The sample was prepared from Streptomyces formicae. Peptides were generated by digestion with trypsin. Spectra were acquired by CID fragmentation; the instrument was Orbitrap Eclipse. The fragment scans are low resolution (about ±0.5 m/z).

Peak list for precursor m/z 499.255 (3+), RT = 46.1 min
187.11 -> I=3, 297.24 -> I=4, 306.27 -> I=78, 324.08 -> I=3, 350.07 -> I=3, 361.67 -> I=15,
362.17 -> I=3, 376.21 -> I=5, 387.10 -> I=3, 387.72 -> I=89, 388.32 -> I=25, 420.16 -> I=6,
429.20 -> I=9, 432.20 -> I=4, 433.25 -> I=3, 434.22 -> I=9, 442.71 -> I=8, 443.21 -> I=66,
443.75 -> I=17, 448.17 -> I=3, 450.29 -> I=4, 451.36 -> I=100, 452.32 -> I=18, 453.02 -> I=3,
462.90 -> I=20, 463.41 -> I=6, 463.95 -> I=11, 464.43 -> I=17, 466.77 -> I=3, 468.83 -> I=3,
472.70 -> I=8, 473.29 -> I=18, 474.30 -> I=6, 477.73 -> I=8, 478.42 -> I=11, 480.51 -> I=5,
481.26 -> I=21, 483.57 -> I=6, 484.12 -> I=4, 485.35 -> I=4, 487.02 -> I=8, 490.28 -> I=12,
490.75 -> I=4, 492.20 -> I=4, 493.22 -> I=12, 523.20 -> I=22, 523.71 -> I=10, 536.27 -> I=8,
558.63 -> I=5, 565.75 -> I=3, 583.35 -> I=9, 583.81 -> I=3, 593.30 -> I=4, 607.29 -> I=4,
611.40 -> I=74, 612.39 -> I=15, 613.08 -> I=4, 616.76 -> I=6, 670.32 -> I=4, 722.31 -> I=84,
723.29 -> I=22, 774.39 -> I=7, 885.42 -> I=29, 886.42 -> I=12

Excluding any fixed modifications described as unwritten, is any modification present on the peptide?
Yes, list a TMTpro tag on the N-terminus, carbamidomethylation on C2, carbamidomethylation on C6 and a TMTpro tag on K7.

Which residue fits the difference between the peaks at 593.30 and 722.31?
Subtraction gives 129.01, which matches the residue mass of glutamate (E) (129.04).

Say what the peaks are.
306.27 is y_2²⁺; 361.67 is b_4²⁺; 376.21 is b_1; 387.72 is y_3²⁺; 434.22 is y_1-NH3 or b_5-H2O²⁺; 443.21 is b_5²⁺; 451.36 is y_1; 523.20 is b_6²⁺; 536.27 is b_2; 593.30 is b_3; 611.40 is y_2; 612.39 is y_2 iso1; 722.31 is b_4; 723.29 is b_4 iso1; 774.39 is y_3; 885.42 is b_5; 886.42 is b_5 iso1

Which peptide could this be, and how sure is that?
(tmtpro)-AC(cam)GEYC(cam)K(tmtpro)
Match confidence: 99%

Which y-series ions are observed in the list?
y1, y2 and y3.

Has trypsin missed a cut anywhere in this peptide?
No, none.

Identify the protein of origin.
Dipeptide-binding ABC transporter, periplasmic substrate-binding component (KY5_5211, A0A291QEU3), residues 356 to 362.

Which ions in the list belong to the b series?
b1, b2, b3, b4, b5 and b6.